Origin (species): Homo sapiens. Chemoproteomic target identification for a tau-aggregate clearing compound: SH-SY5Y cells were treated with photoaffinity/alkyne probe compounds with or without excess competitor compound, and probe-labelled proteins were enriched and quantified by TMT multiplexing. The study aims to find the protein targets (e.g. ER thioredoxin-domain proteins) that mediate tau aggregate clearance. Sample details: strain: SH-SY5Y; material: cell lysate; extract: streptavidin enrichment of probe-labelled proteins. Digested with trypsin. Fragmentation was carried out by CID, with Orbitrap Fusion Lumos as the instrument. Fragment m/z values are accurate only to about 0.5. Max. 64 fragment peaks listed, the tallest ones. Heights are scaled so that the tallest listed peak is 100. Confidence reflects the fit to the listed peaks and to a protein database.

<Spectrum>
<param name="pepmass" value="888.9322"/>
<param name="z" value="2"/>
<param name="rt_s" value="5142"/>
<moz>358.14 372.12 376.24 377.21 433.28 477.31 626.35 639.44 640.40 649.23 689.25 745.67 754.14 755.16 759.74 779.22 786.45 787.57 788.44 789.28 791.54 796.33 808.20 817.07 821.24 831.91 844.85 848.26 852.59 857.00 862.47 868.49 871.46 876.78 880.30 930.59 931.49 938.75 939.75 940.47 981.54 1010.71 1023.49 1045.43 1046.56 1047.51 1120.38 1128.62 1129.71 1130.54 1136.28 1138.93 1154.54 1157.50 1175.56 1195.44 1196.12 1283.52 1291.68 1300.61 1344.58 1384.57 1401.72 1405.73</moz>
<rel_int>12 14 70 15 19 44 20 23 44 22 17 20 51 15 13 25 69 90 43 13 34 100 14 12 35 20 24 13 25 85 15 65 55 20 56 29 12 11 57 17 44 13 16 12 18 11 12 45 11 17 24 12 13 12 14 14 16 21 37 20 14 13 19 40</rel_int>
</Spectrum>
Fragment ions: y1 376.24 | y2 477.31 | y3 640.40 | y5 868.49 | y6 981.54 | y7 1128.62 | y8 1291.68 | y9 1405.73 | y11²⁺ 831.91 | b3 372.12 | b5 649.23 | b6 796.33 | b8 1023.49 | b10 1300.61 | b11 1401.72 | b6-NH3 779.22 | b9-NH3 1120.38 | b10-NH3 1283.52 | b11-NH3 1384.57 | p-H2O²⁺ 880.30 | y1 M+1 377.21 | y7 M+1 1129.71
Best match: NAWNYM[Oxidation]LNNYTK[TMT6plex]
Chance of being right: 0.99
Modifications: oxidation on M6 and a TMT 6/10/11-plex tag on K12
Formula: C77[13C]4H118N19[15N]O23S
Calculated mass: 1775.8504 Da
Precursor mass error: -0.3 ppm
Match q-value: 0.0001
Protein: Methylsterol monooxygenase 1 (MSMO1, Q15800)
Taxon: Homo sapiens
Neutral mass: 1775.850 Da
Stretches of unproven order: A2-W3